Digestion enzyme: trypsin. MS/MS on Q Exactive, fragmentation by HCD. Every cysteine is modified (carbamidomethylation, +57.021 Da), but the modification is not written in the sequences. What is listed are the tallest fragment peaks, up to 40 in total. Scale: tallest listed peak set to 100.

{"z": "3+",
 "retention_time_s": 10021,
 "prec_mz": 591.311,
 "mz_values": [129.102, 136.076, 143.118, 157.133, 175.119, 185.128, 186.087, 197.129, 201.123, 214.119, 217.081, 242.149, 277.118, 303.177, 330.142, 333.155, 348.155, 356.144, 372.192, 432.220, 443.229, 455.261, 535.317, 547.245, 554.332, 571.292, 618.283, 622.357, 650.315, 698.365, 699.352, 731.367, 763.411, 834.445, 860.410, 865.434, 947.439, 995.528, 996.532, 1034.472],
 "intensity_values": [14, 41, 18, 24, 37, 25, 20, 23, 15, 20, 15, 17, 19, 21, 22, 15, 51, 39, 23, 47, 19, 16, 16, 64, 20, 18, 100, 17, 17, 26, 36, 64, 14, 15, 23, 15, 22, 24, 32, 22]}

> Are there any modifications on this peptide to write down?
None.

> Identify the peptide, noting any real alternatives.
VNAGLVLASSELADEGAR
Estimated confidence: secure

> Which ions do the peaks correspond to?
157.13 -> internal LA-CO | 175.12 -> y1 | 185.13 -> internal LA | 186.09 -> internal NA | 214.12 -> b2 | 217.08 -> internal SE | 242.15 -> internal AGL | 303.18 -> y3 | 432.22 -> y4 | 455.26 -> b5 | 547.25 -> y5 | 554.33 -> b6 | 618.28 -> y6 | 731.37 -> y7 | 860.41 -> y8 | 947.44 -> y9 | 1034.47 -> y10

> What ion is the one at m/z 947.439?
m/z 947.439 is labelled y9, which refers to the last 9 residues (SELADEGAR), charge 1+.

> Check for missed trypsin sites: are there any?
Missed sites: 0.

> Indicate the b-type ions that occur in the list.
b2, b5 and b6.